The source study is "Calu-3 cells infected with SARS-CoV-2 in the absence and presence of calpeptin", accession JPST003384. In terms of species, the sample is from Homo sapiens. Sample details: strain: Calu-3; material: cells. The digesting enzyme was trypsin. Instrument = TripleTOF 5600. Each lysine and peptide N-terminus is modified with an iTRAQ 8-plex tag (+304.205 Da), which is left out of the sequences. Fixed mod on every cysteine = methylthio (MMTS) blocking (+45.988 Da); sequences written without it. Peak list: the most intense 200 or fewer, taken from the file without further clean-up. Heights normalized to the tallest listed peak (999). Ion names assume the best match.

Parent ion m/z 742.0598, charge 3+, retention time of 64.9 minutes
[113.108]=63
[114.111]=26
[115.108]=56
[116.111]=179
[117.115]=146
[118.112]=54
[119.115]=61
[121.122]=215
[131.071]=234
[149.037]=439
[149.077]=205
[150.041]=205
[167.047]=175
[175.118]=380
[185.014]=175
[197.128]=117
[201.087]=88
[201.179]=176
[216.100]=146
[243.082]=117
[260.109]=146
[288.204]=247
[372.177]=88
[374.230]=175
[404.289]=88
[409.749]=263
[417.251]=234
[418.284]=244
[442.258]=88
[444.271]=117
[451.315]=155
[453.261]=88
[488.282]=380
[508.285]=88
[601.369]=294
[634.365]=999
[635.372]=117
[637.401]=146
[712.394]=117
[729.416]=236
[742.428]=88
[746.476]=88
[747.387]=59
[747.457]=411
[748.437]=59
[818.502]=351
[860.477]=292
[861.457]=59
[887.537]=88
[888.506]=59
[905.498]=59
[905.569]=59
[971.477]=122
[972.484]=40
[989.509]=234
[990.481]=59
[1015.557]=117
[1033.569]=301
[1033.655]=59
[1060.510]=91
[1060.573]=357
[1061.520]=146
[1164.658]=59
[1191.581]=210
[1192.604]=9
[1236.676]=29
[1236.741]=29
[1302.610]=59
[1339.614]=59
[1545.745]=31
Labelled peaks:
175.118  y1
288.204  y2
417.251  y3
488.282  y4
601.369  y5
729.416  y6
860.477  y7
989.509  y8
1191.581  y10
634.365  b3
747.457  b4
818.502  b5
1033.569  b7
712.394  y6-NH3
1302.610  y11-NH3
1015.557  b7-H2O
201.087  int. AE
216.100  int. SQ
113.108  reporter ion
114.111  reporter ion
115.108  reporter ion
116.111  reporter ion
117.115  reporter ion
118.112  reporter ion
119.115  reporter ion
121.122  reporter ion
635.372  b3 isotope
Candidate: LTDLASQMAEMQLAELR
ID confidence: confident, 99%
Modified residues: only the fixed ones
Calculated monoisotopic mass: 2223.1546 Da
Precursor error: +1.3 ppm
Protein: SPATS2-like protein (SPATS2L, Q9NUQ6)
Protein positions: 299-315
Taxon: Homo sapiens
Order taken from the database: L1-D3, S6-Q7, M8-A9